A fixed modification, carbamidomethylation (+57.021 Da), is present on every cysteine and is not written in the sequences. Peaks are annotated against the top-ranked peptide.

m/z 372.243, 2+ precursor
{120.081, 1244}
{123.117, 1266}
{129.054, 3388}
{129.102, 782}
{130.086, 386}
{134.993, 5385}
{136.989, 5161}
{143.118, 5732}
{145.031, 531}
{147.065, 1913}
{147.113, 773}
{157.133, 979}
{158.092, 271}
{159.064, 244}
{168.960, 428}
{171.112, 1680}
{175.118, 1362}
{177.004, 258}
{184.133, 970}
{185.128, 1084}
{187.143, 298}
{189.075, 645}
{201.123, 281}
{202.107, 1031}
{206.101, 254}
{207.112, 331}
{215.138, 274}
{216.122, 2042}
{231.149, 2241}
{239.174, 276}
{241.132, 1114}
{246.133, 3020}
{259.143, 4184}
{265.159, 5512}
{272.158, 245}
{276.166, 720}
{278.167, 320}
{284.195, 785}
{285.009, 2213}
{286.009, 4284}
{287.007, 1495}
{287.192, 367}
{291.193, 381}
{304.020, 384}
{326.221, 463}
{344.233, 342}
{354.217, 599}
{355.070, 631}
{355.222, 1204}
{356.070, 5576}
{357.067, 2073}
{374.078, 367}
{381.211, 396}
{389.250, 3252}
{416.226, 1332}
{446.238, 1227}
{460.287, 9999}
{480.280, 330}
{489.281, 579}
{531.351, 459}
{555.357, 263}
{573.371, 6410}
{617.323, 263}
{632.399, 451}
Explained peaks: 175.118 y1 +R | 276.166 y2 +T | 389.250 y3 +L | 460.287 y4 +A | 573.371 y5 +I | 287.192 y5++ | 171.112 b2 +GL | 284.195 b3 +I | 158.092 y1-NH3 | 259.143 y2-NH3 | 555.357 y5-H2O | 143.118 a2
Match: GLIALTR 95%
PTMs: none; Elemental formula: C33H62N10O9; Share of listed intensity explained: 34%; Bonds covered: 5 of 6; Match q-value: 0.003; Residues whose order the peaks leave open: G1-L2

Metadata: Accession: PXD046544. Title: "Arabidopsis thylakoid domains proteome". Organism of origin: Arabidopsis thaliana. The study maps the protein composition of thylakoid membrane domains (grana, grana margins or connecting domain, curvature, stroma lamellae) in Arabidopsis. Thylakoids were fractionated by digitonin solubilisation and differential centrifugation, and fractions were analysed by shotgun proteomics. The two runs here are a grana and a stroma lamellae fraction. Conditions of this sample: strain: Col-0; genotype: wild type; material: thylakoid stroma lamellae fraction. Proteins were cut into peptides with trypsin. The mass spectrometer used was Q Exactive, with HCD as the fragmentation method.